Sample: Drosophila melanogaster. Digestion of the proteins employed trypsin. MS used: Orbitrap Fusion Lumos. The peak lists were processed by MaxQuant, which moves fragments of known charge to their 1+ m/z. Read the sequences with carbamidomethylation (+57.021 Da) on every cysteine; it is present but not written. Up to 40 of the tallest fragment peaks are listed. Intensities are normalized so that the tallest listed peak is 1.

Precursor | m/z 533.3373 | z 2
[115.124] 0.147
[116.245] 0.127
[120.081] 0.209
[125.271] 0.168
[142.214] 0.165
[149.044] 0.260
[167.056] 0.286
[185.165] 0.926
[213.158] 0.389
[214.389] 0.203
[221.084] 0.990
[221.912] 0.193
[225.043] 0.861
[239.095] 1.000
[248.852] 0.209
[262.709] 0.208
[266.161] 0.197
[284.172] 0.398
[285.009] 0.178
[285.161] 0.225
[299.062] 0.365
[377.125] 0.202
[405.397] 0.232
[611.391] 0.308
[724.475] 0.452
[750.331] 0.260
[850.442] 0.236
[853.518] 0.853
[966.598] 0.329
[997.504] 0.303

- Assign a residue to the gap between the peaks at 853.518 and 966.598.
  It works out to 113.080, which fits leucine or isoleucine (L/I) (residue mass 113.084).

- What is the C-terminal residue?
  Lysine (K)

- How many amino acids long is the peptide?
  It has 9 residues.

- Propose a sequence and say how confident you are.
  VLELLTIHK (prob. 99%)

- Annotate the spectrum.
  a(2) at 185.165; b(2) at 213.158; y(2)-H2O at 266.161; y(2) at 284.172; y(5) at 611.391; y(6) at 724.475; y(7) at 853.518; y(8) at 966.598

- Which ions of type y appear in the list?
  y2, y5, y6, y7 and y8.